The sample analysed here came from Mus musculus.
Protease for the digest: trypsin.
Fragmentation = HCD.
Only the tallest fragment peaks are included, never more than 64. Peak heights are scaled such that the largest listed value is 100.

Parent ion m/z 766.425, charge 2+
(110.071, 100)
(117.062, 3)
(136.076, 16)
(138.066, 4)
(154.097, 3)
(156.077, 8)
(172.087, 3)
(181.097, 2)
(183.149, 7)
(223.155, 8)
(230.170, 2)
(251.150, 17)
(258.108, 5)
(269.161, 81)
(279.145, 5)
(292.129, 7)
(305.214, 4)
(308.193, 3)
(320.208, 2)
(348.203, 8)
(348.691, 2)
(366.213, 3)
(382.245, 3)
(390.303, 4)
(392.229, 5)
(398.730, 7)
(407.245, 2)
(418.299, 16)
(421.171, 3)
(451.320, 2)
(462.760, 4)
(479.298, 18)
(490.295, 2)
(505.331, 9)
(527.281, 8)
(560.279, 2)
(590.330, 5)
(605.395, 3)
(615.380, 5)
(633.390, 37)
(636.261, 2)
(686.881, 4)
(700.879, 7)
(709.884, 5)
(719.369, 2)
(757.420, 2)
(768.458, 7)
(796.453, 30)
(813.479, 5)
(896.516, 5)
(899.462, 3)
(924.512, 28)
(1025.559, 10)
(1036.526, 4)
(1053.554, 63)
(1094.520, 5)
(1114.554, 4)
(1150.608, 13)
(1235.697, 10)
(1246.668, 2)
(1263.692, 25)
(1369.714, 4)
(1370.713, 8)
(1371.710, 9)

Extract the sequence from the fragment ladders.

The neutral mass calculated from the precursor m/z 766.425 and charge 2+ is 1530.835 Da.

y ladder (C-terminus first), start = water + proton (19.018):
y2 269.161: +250.143 = perhaps H + L/I (order unknown)
y3 382.245: +113.084 = L/I
y4 479.298: +97.053 = P
y? 899.462: +420.164 = unidentified residues
y? 1114.554: +215.092 = perhaps N + T, or Q + S (order unknown)
End of the y ladder to MH+: 417.29 = L/I with the terminal +304.21

The b ions, taken from the N-terminus, build up from a proton (1.007):
b1 418.299: +417.292 = L/I with the terminal +304.21
b2 505.331: +87.032 = S
b3 633.390: +128.059 = Q
b4 796.453: +163.063 = Y
b5 924.512: +128.059 = Q
b6 1053.554: +129.042 = E
b7 1150.608: +97.054 = P
b8 1263.692: +113.084 = L/I
From the end of the b ladder to the whole peptide (MH+, less water): 250.14 = perhaps H + L/I (order unknown)

Combined: (tmtpro)-LSQYQEPL<gap 250.143>. These steps give only the mass of each gap. Leu and Ile weigh the same, so both are written L.

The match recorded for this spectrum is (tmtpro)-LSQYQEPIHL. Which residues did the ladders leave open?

- HL: calculated 250.143, observed 250.143
The peptide's calculated mass is 1530.837 Da.

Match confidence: 99%
Interpreted peaks: {"y2": 269.16, "y3": 382.25, "y4": 479.30, "y7": 899.46, "y9": 1114.55, "b1": 418.30, "b2": 505.33, "b3": 633.39, "b4": 796.45, "b5": 924.51, "b6": 1053.55, "b7": 1150.61, "b8": 1263.69, "b9++": 700.88, "y2-H2O": 251.15, "y5-H2O": 590.33, "y6-NH3": 719.37, "b3-H2O": 615.38, "b6-NH3": 1036.53, "b8-NH3": 1246.67, "a1": 390.30, "a3": 605.40, "a4": 768.46, "a5": 896.52, "a6": 1025.56, "a8": 1235.70, "parent-H2O++": 757.42, "internal-QE": 258.11, "internal-QY": 292.13, "internal-PIH": 348.20, "internal-YQE": 421.17, "immonium H": 110.07, "immonium Y": 136.08, "tag ion": 305.21}